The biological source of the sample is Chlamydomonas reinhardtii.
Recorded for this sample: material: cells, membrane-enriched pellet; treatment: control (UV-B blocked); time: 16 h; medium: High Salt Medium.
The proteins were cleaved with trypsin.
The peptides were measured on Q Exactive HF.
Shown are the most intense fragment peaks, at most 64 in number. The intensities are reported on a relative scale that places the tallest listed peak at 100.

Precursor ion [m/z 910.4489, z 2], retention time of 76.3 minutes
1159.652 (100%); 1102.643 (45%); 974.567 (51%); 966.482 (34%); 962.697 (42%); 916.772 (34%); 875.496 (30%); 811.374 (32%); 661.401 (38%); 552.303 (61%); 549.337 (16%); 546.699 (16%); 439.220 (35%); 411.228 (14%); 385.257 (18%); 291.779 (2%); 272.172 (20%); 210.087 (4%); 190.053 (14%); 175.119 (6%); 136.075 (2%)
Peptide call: (+42.01)-M(+15.99)INDEGQVVDLYIPR
Chance of being right: 99%
Modifications: acetylation on the N-terminus and oxidation on M1
Calculated monoisotopic mass: 1818.8822 Da
Precursor error: +0.6 ppm
Share of listed intensity explained: 53%
Bond coverage: 9 of 14
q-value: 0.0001
Species: Chlamydomonas reinhardtii
Stretches of unproven order: I2-E5, V9-D10, L11-Y12
Fragment annotation: 175.12 = y1, 272.17 = y2, 385.26 = y3, 661.40 = y5, 875.50 = y7, 974.57 = y8, 1102.64 = y9, 1159.65 = y10, 190.05 = b1, 136.08 = imm Y